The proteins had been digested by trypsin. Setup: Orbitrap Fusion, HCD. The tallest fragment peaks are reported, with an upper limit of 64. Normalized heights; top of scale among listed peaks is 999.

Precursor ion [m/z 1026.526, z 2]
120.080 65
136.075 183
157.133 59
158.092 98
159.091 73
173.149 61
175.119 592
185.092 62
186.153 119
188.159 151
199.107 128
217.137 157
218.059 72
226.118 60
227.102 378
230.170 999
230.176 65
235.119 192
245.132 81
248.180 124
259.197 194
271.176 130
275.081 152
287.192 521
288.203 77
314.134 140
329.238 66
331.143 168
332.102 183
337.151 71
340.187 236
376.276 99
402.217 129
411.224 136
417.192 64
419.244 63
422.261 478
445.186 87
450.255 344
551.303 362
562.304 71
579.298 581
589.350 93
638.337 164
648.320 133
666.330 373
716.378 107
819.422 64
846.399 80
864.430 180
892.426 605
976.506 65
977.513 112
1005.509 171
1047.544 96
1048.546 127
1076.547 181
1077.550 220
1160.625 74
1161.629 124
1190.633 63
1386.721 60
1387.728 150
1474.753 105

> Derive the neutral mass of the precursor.
The m/z less the proton mass (1.00728), all multiplied by 2, is 2051.037 Da.

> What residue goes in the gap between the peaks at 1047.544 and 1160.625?
That is a gap of 113.081, so it matches leucine or isoleucine (L/I) (residue mass 113.084).

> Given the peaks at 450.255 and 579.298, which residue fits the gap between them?
Gap 129.043: glutamate (E), residue mass 129.043.

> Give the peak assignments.
y1 +R = 175.12; y2 +L = 288.20; y3 +M = 419.24; y5 +GI = 589.35; y8 +LNC[Carbamidomethyl] = 976.51; y9 +A = 1047.54; y10 +I = 1160.63; y12 +PE = 1386.72; b1 +[TMT6plex]-G = 287.19; b2 +Y = 450.26; b3 +E = 579.30; b4 +S = 666.33; b6 +PE = 892.43; b7 +I = 1005.51; b8 +A = 1076.55; y1-NH3 = 158.09; y2-NH3 = 271.18; y3-NH3 = 402.22; y7-NH3 = 846.40; b4-H2O = 648.32; a1 = 259.20; a2 = 422.26; a3 = 551.30; a4 = 638.34; a6 = 864.43; a7 = 977.51; a8 = 1048.55; internal SP = 185.09; internal PE-CO = 199.11; internal IM-CO = 217.14; internal C[Carbamidomethyl]G = 218.06; internal PE = 227.10; internal IM = 245.13; internal NC[Carbamidomethyl] = 275.08; internal ESP = 314.13; internal C[Carbamidomethyl]GI = 331.14; internal NC[Carbamidomethyl]G = 332.10; internal PEI = 340.19; internal PEIA = 411.22; internal LNC[Carbamidomethyl]G = 445.19; imm(Y) = 136.08; whole tag = 230.17; b8 isotope = 1077.55

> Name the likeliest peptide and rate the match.
[TMT6plex]-GYESPEIALNC[Carbamidomethyl]GIMLR (confidence 0.99)

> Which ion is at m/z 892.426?
At m/z 892.426 the ion is b6, which denotes the first 6 residues (GYESPE), charge 1+.

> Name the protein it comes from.
Calcium binding protein 39 (Cab39, A0A0G2JZH0), residues 234 to 249.